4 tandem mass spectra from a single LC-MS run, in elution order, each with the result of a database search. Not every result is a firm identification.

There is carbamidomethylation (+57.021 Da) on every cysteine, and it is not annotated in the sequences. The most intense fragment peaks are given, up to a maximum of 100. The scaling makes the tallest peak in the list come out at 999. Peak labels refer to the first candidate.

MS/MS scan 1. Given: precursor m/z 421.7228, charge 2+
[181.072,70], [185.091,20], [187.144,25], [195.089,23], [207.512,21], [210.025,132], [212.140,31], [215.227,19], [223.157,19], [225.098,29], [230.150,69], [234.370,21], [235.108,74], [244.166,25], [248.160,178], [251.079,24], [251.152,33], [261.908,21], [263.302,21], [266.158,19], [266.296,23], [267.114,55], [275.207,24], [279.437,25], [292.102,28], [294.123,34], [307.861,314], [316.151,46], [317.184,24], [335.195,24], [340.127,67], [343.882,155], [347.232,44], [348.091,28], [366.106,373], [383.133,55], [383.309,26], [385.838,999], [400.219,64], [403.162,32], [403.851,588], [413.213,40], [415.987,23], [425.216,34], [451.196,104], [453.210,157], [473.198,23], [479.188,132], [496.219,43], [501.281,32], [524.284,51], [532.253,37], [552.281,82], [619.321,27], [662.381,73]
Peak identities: 248.160 = y2 | 347.232 = y3 | 662.381 = y6 | 181.072 = b1 | 383.133 = b3 | 496.219 = b4 | 230.150 = y2-H2O | 413.213 = p-NH3^2
Candidate: [+43.0058]-HSDLVTK
How sure: weak, 40%

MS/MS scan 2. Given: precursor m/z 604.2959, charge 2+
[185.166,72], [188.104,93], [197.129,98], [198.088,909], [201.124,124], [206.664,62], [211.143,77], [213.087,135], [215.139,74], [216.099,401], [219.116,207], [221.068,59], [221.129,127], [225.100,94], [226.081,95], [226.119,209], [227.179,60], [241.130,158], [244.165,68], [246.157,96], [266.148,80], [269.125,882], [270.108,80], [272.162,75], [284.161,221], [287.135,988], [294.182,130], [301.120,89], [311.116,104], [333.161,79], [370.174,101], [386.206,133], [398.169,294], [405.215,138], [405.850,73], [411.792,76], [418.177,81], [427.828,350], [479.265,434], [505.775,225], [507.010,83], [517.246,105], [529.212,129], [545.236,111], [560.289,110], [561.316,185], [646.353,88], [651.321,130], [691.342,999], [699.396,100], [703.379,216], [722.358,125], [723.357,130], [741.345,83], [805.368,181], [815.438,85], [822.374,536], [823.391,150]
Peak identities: 294.182 = y2 | 479.265 = y4 | 691.342 = y6 | 822.374 = y7 | 216.099 = b2 | 287.135 = b3 | 386.206 = b4 | 517.246 = b5 | 405.215 = y3-NH3 | 198.088 = b2-H2O | 269.125 = b3-H2O | 188.104 = a2 | 213.087 = PD internal | 270.108 = PDG internal | 272.162 = TAV internal | 398.169 = PDGQ internal | 545.236 = PDGQF internal
Candidate: [+43.0058]-ATAVMPDGQFK
How sure: strong, 90%
Modifications: carbamylation on the N-terminus | Explained intensity: 57% | Protein: Peroxiredoxin-1 (PRDX1, Q06830) | Location: 17-27

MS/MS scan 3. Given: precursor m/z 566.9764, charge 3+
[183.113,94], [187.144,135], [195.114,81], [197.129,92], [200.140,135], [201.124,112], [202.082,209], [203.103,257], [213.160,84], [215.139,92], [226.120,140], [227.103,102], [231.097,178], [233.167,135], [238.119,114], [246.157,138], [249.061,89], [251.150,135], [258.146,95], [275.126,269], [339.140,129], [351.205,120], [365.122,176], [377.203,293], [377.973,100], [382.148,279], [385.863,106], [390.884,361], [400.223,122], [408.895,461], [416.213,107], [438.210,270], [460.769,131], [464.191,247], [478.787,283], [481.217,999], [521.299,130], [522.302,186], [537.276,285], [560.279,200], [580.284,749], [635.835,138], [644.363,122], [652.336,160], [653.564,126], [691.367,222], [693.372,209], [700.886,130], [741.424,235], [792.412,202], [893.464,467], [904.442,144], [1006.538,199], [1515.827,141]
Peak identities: 377.203 = y3 | 691.367 = y6 | 792.412 = y7 | 893.464 = y8 | 1006.538 = y9 | 382.148 = b3 | 481.217 = b4 | 580.284 = b5 | 693.372 = b6 | 258.146 = y2-H2O | 365.122 = b3-NH3 | 464.191 = b4-NH3 | 400.223 = SNVV internal | 416.213 = TSNI internal
Candidate: [+43.0058]-HSNVVILTTSNITEK
How sure: strong, 90%
Modifications: carbamylation on the N-terminus | Explained intensity: 40% | Protein: Pachytene checkpoint protein 2 homolog (TRIP13, Q15645) | Location: 290-304

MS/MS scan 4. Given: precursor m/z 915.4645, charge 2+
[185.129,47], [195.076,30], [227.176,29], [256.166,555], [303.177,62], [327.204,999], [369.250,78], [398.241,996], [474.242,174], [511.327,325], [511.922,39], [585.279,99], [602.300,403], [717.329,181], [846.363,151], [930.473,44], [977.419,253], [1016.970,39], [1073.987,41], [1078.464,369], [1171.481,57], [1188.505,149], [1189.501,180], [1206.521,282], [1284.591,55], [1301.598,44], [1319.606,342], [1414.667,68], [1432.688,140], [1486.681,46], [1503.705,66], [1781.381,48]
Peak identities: 303.177 = y2 | 474.242 = y4 | 602.300 = y5 | 717.329 = y6 | 846.363 = y7 | 977.419 = y8 | 1078.464 = y9 | 1206.521 = y10 | 1319.606 = y11 | 1432.688 = y12 | 256.166 = b2 | 327.204 = b3 | 398.241 = b4 | 511.327 = b5 | 585.279 = y5-NH3 | 1188.505 = y10-H2O | 1189.501 = y10-NH3 | 1301.598 = y11-H2O | 1414.667 = y12-H2O | 1486.681 = y13-NH3 | 185.129 = IA internal | 227.176 = LL internal | 369.250 = IAAL internal
Candidate: [+43.0058]-VIAALLQTMEDQGNQR
How sure: strong, 90%
Modifications: carbamylation on the N-terminus | Explained intensity: 93% | Protein: Importin-5 (IPO5, O00410) | Location: 442-457

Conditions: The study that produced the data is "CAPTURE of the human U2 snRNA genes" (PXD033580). Species sampled: Homo sapiens. CRISPR affinity purification in situ of regulatory elements (CAPTURE) was used to identify proteins associated with the tandemly repeated human U2 snRNA genes. HEK293 cells stably expressing biotinylated dCas9 and BirA were transfected with a guide RNA targeting the distal sequence element (DSE, guide 3) or the proximal sequence element (PSE, guide 6), or left without guide as a negative control. Crosslinked chromatin was pulled down with streptavidin and the proteins were identified by mass spectrometry. Sample details: strain: HEK293 stably expressing dCas9BAP and BirA; material: crosslinked chromatin; treatment: no guide (dCas9 alone); extract: streptavidin pull-down of biotinylated dCas9 (CAPTURE). Protease: trypsin. Mass spectrometer Q Exactive, fragmentation HCD.